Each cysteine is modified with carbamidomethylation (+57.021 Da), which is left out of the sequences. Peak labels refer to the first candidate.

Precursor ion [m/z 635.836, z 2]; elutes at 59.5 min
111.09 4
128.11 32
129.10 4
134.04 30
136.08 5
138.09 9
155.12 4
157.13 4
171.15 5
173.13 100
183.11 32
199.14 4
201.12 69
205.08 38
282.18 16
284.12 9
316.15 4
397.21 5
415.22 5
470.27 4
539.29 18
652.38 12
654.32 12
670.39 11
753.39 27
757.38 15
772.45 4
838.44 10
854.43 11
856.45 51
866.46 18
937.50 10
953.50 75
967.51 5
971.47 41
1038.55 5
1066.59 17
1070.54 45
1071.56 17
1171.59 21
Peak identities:
134.04 → y1
205.08 → y2
757.38 → y7
856.45 → y8
971.47 → y9
1070.54 → y10
1171.59 → y11
201.12 → b2
415.22 → b4
670.39 → b6
953.50 → b9
1066.59 → b10
838.44 → y8-H2O
183.11 → b2-H2O
282.18 → b3-H2O
397.21 → b4-H2O
652.38 → b6-H2O
173.13 → a2
284.12 → int. PAD
316.15 → int. TVD
470.27 → int. VDVR
Proposed peptide: VTVDVRPADLAD
Estimated confidence: 0.99
Modified residues: none
Calculated mass: 1269.6565 Da
Share of listed intensity explained: 75%
Bonds covered: 9 of 11
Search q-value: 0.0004
Observed mass: 1269.657 Da
Specificity: one end was not made by the enzyme
Residues whose order the peaks leave open: P7-D9

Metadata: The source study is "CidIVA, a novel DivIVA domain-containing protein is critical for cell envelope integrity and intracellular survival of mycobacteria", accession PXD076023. Sample details: organism: Mycobacterium smegmatis; material: cell lysate immunoprecipitate; treatment: anti-FLAG pull-down; time: 12 h growth. Protein cleavage by trypsin. Spectra were recorded on orbitrap using HCD fragmentation.